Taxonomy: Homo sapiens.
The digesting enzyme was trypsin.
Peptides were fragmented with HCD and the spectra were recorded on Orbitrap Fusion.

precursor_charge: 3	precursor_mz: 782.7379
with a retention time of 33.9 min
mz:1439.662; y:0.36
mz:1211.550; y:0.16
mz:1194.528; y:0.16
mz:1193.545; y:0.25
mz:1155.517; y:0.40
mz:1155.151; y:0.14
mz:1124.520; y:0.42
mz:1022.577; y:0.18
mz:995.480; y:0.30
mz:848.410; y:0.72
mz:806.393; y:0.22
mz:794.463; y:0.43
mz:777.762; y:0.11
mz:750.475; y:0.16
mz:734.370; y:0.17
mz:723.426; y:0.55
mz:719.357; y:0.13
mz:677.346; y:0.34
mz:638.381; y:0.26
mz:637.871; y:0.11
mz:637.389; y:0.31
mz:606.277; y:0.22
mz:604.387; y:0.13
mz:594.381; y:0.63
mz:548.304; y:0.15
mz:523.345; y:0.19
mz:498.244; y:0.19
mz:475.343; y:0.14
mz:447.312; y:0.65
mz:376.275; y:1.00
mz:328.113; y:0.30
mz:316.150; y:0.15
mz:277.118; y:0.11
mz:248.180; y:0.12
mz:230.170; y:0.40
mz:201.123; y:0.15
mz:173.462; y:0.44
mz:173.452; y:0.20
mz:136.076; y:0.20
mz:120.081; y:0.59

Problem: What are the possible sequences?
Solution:
1. (tmt)-GNFEGNFESLDLAEFAK(tmt): firm

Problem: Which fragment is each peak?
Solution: y1 +K(tmt) (376.275), y2 +A (447.312), y3 +F (594.381), y4 +E (723.426), y5 +A (794.463), y7 +DL (1022.577), b3 +(tmt)-GNF (548.304), b4 +E (677.346), b5 +G (734.370), b6 +N (848.410), b7 +F (995.480), b8 +E (1124.520), b9 +S (1211.550), b11 +LD (1439.662), b9-H2O (1193.545), b9-NH3 (1194.528), SL internal (201.123), FE internal (277.118), SLD internal (316.150), imm(F) (120.081), whole tag (230.170)

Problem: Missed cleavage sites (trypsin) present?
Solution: Missed cleavages: none.

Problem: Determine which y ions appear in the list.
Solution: y1, y2, y3, y4, y5 and y7.

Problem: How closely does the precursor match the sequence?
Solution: The m/z calculates to 782.7388, so the error is -1.1 ppm.

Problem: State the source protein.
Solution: FUN14 domain-containing protein 2 (FUNDC2, Q9BWH2), residues 45 to 61.